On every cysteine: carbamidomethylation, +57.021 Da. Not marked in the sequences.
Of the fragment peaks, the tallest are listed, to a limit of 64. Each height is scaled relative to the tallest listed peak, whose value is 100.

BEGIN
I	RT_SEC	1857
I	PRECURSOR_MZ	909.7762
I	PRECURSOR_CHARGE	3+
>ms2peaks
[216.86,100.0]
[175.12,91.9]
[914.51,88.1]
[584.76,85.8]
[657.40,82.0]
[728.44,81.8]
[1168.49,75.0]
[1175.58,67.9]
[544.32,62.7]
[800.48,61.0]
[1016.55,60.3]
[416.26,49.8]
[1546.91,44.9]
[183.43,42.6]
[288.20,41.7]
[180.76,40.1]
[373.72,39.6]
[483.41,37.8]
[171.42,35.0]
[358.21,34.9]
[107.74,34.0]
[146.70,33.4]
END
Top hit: VAAETHGCVGADIASLCTDAALQQIR
Est. probability: 90%
Chemical formula: C112H187N35O40S2
Error: -1.8 ppm
Intensity explained: 56%
Protein: Transitional endoplasmic reticulum ATPase (H312_01968, A0A059F104)
Protein positions: 402-427
Species: Anncaliia algerae
Neutral mass: 2726.307 Da
Stretches of unproven order: V1-D12, I13-L16, C17-T18, D19-A20
Marked peaks:
175.12  y1
914.51  y8
584.76  b12++
657.40  y5
728.44  y6
1168.49  b12
1175.58  y10
544.32  y4
416.26  y3
288.20  y2

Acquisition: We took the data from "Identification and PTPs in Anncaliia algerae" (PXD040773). The sample was taken from Anncaliia algerae. Conditions of this sample: material: purified polar tubes from germinated spores; extract: total extract: 2.5% SDS with 100 mM DTT. Enzyme used for proteolysis: trypsin. The instrument in this experiment was Q Exactive HF; ions were fragmented by HCD.